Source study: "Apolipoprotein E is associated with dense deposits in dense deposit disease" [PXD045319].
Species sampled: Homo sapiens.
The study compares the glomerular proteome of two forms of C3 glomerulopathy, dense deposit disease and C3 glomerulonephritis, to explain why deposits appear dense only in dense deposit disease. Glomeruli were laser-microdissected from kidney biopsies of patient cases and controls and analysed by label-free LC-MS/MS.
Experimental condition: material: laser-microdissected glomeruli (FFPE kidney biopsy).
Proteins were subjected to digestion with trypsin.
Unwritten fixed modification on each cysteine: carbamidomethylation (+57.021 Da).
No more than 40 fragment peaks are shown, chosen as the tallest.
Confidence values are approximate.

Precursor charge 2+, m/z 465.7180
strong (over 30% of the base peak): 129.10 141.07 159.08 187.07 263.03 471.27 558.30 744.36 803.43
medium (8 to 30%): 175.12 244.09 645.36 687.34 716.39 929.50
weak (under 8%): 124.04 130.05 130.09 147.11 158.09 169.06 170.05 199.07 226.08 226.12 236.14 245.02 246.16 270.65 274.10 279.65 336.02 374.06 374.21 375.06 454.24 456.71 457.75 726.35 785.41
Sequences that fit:
1. GEGESPQAR	99%
Mods: none; Calculated monoisotopic mass: 929.4203 Da; Error: +1.3 ppm; Cleavages seen: 7 of 8; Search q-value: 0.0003; Protein's organism: Homo sapiens; Residues whose order the peaks leave open: G1-E2
Peak labels: y1-NH3 (158.09); a2 (159.08); b2-H2O (169.06); y1 (175.12); b2 (187.07); b3-H2O (226.08); int. PQ (226.12); y4++ (236.14); b3 (244.09); y2 (246.16); y5-H2O++ (270.65); int. GES (274.10); y5++ (279.65); y3 (374.21); y4-NH3 (454.24); precursor-H2O++ (456.71); y4 (471.27); y5 (558.30); y6 (687.34); y7-H2O (726.35); y7 (744.36)